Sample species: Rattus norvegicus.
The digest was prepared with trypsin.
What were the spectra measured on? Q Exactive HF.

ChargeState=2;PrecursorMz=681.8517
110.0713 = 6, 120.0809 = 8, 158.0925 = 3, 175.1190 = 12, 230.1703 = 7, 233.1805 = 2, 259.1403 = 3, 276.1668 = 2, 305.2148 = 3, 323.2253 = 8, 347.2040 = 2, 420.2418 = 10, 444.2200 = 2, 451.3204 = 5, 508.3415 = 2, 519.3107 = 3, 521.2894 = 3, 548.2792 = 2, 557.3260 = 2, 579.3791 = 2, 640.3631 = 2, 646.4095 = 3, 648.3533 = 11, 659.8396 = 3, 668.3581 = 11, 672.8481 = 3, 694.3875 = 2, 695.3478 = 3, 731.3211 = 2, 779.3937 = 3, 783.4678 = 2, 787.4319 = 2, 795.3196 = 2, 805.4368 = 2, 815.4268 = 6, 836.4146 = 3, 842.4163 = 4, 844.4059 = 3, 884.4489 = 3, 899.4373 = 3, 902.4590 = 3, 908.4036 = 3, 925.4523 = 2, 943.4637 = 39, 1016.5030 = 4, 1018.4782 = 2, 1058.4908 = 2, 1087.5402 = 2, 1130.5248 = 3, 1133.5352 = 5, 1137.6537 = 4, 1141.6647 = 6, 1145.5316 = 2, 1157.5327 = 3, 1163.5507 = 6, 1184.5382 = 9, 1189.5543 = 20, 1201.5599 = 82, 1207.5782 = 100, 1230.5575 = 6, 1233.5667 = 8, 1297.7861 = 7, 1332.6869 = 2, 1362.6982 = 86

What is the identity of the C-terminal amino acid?
Arginine, written R.

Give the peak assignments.
175.12 (y1), 276.17 (y2), 347.20 (y3), 548.28 (y5), 695.35 (y6), 842.42 (y7), 943.46 (y8), 420.24 (b1), 521.29 (b2), 668.36 (b3), 815.43 (b4), 902.46 (b5), 1016.50 (b6), 1087.54 (b7), 158.09 (y1-NH3), 259.14 (y2-NH3), 444.22 (y4-NH3), 925.45 (y8-H2O), 884.45 (b5-H2O), 640.36 (a3), 787.43 (a4), 672.85 (parent-H2O²⁺), 1362.70 (parent), 120.08 (Imm-F), 305.21 (whole tag)

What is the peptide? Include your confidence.
(tmtpro)-DTFFSNATR (confident, 99%)

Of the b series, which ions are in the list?
b1, b2, b3, b4, b5, b6 and b7.

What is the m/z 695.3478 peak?
The peak at m/z 695.3478 is assigned to y6, which represents the last 6 residues (FSNATR), charge 1+.

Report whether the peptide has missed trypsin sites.
No missed sites.

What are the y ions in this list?
y1, y2, y3, y5, y6, y7 and y8.